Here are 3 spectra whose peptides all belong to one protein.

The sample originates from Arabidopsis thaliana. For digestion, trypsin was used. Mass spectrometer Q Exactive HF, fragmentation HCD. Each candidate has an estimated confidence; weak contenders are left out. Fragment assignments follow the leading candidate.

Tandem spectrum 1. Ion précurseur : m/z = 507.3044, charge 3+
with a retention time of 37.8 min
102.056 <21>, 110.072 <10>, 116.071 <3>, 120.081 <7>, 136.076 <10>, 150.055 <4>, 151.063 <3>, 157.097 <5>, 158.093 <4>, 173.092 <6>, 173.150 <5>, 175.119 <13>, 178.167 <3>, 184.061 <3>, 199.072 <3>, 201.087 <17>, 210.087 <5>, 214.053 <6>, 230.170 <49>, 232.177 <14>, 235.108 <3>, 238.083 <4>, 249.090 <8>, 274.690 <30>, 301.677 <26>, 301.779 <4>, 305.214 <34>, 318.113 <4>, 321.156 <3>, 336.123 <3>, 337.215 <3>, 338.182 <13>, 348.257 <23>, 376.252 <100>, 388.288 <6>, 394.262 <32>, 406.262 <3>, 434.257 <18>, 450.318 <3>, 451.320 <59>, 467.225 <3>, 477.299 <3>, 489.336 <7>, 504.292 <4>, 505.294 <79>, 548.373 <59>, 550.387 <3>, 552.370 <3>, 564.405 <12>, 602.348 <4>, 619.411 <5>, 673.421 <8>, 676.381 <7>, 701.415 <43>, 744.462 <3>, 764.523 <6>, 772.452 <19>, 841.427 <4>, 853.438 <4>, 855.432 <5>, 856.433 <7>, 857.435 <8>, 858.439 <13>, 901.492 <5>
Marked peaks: immonium E = 102.056, y2^2 = 274.690, cleaved tag = 305.214, a1 = 406.262, b1 = 434.257, y1 = 451.320, a2 = 477.299, b2 = 505.294, y2 = 548.373, b3 = 602.348, y3 = 619.411, a4 = 673.421, b4 = 701.415, a5 = 744.462, b5 = 772.452, b6 = 901.492
Peptide call: [TMTpro]-EAPVAEAPK[TMTpro] (confidence 0.99)

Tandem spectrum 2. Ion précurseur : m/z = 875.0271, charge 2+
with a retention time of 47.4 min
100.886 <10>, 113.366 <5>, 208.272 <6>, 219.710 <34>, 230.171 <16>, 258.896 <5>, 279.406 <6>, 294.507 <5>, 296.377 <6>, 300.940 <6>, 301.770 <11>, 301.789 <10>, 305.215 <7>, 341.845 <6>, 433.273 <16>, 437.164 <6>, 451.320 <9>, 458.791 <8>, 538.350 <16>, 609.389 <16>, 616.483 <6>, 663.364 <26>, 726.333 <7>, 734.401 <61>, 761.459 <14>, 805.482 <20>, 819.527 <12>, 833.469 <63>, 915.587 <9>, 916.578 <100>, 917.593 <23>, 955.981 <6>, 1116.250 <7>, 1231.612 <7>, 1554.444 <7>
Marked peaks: cleaved tag = 305.215, b1 = 433.273, y1 = 451.320, y6^2 = 458.791, y2 = 538.350, y3 = 609.389, b3 = 663.364, b4 = 734.401, y5 = 819.527, b5 = 833.469, y6 = 916.578
Peptide call: [TMTpro]-QTEAVPPIASK[TMTpro] (confidence 0.99)

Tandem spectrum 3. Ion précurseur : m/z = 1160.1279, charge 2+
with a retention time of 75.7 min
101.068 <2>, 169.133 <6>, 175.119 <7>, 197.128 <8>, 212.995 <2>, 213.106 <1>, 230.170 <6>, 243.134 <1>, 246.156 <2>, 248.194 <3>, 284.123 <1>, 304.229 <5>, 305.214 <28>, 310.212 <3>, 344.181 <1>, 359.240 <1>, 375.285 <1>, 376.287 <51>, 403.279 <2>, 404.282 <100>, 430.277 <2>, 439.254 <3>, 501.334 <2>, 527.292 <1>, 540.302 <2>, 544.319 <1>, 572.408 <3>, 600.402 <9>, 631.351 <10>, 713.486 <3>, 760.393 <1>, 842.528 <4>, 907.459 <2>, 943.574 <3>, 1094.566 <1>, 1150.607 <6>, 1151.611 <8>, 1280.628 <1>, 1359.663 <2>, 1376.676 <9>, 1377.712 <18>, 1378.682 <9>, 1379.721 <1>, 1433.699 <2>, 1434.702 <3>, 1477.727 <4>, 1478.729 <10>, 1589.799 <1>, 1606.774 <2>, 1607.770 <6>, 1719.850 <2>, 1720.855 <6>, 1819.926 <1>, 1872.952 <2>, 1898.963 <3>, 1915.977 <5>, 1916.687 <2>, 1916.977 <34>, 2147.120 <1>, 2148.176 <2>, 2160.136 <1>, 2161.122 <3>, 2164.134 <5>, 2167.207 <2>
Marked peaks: internal PV-CO = 169.133, y1 = 175.119, internal PV = 197.128, internal LE = 243.134, y2 = 246.156, internal PEG = 284.123, cleaved tag = 305.214, internal PVL = 310.212, internal LET = 344.181, y3 = 359.240, a1 = 376.287, b1 = 404.282, y4 = 430.277, internal PVLE = 439.254, b2 = 501.334, y5-NH3 = 527.292, internal PVLET = 540.302, y5 = 544.319, a3 = 572.408, b3 = 600.402, y6 = 631.351, b4 = 713.486, y7 = 760.393, b5 = 842.528, y8 = 907.459, b6 = 943.574, p-NH3^2 = 1151.611, y13 = 1376.676, y14 = 1477.727, y15 = 1606.774, y16 = 1719.850, b15-NH3 = 1872.952, y18 = 1915.977
Peptide call: [TMTpro]-VPVLETPEGSVFESNAIAR (confidence 0.99)

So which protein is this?
Probable elongation factor 1-gamma 1 (At1g09640, O04487).

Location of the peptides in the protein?
VPVLETPEGSVFESNAIAR (54-72), QTEAVPPIASK (208-218), EAPVAEAPK (234-242).

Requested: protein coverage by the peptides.
They cover 39 of 414 residues (9%).